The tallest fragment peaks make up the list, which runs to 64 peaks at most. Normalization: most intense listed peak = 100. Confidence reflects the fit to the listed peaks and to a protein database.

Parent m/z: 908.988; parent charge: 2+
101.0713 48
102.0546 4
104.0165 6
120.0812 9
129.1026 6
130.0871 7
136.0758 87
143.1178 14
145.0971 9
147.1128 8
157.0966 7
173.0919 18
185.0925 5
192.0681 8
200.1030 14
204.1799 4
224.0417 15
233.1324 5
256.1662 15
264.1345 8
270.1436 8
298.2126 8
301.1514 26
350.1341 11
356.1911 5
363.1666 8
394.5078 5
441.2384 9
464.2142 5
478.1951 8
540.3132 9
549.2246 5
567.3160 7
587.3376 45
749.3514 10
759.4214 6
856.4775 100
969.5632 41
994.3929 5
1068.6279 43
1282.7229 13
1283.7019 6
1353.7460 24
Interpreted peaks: 147.1128 -> y1 +K | 587.3376 -> y5 | 759.4214 -> y7 +AT | 856.4775 -> y8 +P | 969.5632 -> y9 +L | 1068.6279 -> y10 +V | 1282.7229 -> y12 +DV | 1353.7460 -> y13 +A | 173.0919 -> b2 +TA | 301.1514 -> b3 +Q | 464.2142 -> b4 +Y | 749.3514 -> b7 +ADV | 129.1026 -> y1-H2O | 130.0871 -> y1-NH3 | 145.0971 -> a2 | 157.0966 -> PS-CO internal | 185.0925 -> PS internal | 200.1030 -> AQ internal | 270.1436 -> PAT internal | 350.1341 -> YAD internal | 363.1666 -> AQY internal | 478.1951 -> QYAD internal | 567.3160 -> PATPSL internal | 101.0713 -> imm(Q) | 136.0758 -> imm(Y)
Candidate sequences:
#1 TAQYADVVLPATPSLE(+14.02)K (very likely)
Modifications: methylation on E16; Chemical formula: C82H133N19O27; Theoretical neutral mass: 1815.9618 Da; Explained intensity: 80%; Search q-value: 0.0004; Organism: Bacillus subtilis; Measured neutral mass: 1815.961 Da; Order taken from the database: T1-A2, D6-V7, A11-T12, P13-E16

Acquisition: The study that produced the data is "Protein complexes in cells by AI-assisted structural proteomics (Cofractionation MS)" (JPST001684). The sample material stems from Bacillus subtilis subsp. subtilis str. 168. The sample: strain: 168. Digested with trypsin. The measurements were made on Q Exactive.